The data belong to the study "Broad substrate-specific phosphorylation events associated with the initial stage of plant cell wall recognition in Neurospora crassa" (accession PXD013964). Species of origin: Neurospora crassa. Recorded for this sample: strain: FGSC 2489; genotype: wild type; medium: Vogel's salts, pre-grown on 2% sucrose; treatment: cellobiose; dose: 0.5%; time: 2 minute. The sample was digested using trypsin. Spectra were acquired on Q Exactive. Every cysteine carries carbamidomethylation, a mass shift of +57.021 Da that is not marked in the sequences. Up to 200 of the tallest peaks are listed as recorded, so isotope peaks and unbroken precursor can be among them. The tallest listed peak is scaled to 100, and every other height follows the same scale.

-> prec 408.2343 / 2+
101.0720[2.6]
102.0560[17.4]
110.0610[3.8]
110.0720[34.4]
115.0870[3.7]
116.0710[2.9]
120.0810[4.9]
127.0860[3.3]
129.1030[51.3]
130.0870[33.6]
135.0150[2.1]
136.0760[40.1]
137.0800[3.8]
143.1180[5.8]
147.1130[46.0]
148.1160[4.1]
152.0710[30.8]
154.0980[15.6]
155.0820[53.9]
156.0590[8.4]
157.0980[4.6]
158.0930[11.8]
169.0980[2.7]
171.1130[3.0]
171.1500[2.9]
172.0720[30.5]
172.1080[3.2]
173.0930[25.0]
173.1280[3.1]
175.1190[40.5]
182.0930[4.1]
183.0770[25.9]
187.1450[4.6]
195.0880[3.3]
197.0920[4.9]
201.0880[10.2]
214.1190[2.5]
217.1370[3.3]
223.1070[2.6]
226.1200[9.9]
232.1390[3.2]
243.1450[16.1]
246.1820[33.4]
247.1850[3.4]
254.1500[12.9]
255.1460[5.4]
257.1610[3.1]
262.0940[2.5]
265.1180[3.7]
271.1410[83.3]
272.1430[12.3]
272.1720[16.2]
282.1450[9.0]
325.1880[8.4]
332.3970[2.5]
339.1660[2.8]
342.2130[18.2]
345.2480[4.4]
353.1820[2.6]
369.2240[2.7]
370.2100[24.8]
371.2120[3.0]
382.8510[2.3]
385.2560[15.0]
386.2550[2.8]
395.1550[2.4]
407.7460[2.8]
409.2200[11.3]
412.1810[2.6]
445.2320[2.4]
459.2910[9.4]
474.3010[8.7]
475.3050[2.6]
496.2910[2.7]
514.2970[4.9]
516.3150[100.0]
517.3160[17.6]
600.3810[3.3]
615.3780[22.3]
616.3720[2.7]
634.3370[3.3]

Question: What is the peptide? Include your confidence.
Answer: EAVGNVVK
ID confidence: 0.99

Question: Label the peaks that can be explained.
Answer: 102.0560: a(1) | 129.1030: y(1)-H2O | 130.0870: y(1)-NH3 | 147.1130: y(1) | 148.1160: y(1) isotope | 173.0930: a(2) | 183.0770: b(2)-H2O | 201.0880: b(2) | 246.1820: y(2) | 247.1850: y(2) isotope | 271.1410: int. VGN | 272.1430: int. VGN isotope | 282.1450: b(3)-H2O | 339.1660: b(4)-H2O | 345.2480: y(3) | 370.2100: int. VGNV | 371.2120: int. VGNV isotope | 459.2910: y(4) | 516.3150: y(5) | 517.3160: y(5) isotope | 615.3780: y(6)

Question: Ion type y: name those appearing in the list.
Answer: y1, y2, y3, y4, y5 and y6.